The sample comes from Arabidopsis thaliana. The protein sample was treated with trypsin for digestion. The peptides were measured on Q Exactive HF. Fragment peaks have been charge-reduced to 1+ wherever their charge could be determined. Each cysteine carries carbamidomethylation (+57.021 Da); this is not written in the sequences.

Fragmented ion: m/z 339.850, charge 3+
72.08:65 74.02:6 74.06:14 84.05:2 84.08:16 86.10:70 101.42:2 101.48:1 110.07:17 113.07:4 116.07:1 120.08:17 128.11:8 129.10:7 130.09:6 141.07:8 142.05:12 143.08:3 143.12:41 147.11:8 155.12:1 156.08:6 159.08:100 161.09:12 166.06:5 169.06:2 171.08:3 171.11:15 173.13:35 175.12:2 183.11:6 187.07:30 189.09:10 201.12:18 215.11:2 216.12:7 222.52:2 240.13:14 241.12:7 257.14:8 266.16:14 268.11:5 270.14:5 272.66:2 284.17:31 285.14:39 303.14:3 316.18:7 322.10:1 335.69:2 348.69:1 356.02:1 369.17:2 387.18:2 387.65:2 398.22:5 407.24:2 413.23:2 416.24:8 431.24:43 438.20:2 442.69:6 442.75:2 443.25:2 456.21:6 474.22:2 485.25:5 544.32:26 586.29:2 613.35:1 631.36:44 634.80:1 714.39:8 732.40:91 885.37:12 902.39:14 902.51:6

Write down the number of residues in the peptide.
9 residues long.

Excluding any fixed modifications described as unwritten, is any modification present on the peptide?
Yep: deamidation on N1.

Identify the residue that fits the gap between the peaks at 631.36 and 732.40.
Observed difference: 101.04. Matching residue: threonine (T). Residue mass: 101.05.

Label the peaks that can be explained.
72.08 immonium V
74.06 y1++
84.08 immonium K-NH3
86.10 immonium L/I
110.07 immonium H
120.08 immonium F
129.10 y1-H2O
130.09 y1-NH3
143.12 internal-AV-CO
147.11 y1
159.08 a2
161.09 internal-TS-CO
169.06 b2-H2O
171.08 internal-TS-H2O
171.11 internal-AV
173.13 internal-VT-CO
183.11 internal-VT-H2O
187.07 b2
189.09 internal-TS
201.12 internal-VT
216.12 y3++
257.14 internal-FH-CO
266.16 y2-H2O
272.66 y4++
284.17 y2
285.14 internal-FH
316.18 y5++
369.17 b4-H2O
387.18 b4
398.22 internal-IFH
407.24 y7-H2O++
413.23 y3-H2O
416.24 y7++
431.24 y3
442.75 y8-H2O++
443.25 y8-NH3++
456.21 b5-H2O
474.22 b5
485.25 internal-SIFH
544.32 y4
613.35 y5-H2O
631.36 y5
714.39 y6-H2O
732.40 y6
902.51 y8

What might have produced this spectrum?
N(deam)AVTSIFHK, probability 98%

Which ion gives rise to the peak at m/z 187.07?
m/z 187.07 is labelled b2, which refers to the first 2 residues (NA), charge 1+.

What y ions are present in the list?
y1, y2, y3, y4, y5, y6, y7 and y8.

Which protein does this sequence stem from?
Phenylalanine ammonia-lyase 1 (PAL1, P35510), residues 619 to 627 (other genes whose proteins hold it: 1).